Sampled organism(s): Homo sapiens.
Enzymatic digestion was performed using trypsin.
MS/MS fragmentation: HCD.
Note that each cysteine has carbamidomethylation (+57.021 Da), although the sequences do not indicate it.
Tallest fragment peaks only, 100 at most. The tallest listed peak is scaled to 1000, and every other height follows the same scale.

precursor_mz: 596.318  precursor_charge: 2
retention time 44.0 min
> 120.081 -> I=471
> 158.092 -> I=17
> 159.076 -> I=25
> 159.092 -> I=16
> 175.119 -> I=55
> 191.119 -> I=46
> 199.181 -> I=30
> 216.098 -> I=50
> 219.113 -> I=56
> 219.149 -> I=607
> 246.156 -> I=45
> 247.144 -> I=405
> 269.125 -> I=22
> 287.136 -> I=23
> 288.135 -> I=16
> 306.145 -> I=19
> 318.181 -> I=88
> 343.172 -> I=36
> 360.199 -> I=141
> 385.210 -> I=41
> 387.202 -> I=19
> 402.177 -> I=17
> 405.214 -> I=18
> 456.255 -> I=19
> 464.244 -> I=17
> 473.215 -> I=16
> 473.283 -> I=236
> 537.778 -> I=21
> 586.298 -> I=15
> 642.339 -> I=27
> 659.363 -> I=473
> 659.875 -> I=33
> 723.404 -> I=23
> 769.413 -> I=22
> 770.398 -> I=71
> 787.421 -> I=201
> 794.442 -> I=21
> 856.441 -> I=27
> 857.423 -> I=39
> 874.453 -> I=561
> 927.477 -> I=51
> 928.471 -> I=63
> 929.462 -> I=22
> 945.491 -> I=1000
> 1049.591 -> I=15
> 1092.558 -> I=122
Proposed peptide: VFASQWLNAR (prob. 0.99)
Calculated mass: 1190.6196 Da; Cleavages seen: 9 of 9; Protein match: DDB1- and CUL4-associated factor 12-like protein 2 (DCAF12L2, Q5VW00); Taxon: Homo sapiens; Residues whose order the peaks leave open: none
Peaks accounted for:
m/z 120.081: F immonium
m/z 158.092: y1-NH3
m/z 159.076: int AS
m/z 159.092: W immonium
m/z 175.119: y1
m/z 191.119: int FA-CO
m/z 216.098: int SQ
m/z 219.113: int FA
m/z 219.149: a2
m/z 246.156: y2
m/z 247.144: b2
m/z 269.125: int ASQ-H2O
m/z 287.136: int ASQ
m/z 288.135: int FAS-H2O
m/z 306.145: int FAS
m/z 318.181: b3
m/z 343.172: y3-NH3
m/z 360.199: y3
m/z 387.202: b4-H2O
m/z 402.177: int SQW
m/z 405.214: b4
m/z 456.255: y4-NH3
m/z 464.244: y8-H2O 2+
m/z 473.215: int ASQW
m/z 473.283: y4
m/z 537.778: y9-H2O 2+
m/z 642.339: y5-NH3
m/z 659.363: y5
m/z 770.398: y6-NH3
m/z 787.421: y6
m/z 856.441: y7-H2O
m/z 857.423: y7-NH3
m/z 874.453: y7
m/z 927.477: y8-H2O
m/z 928.471: b8-H2O
m/z 945.491: y8
m/z 1092.558: y9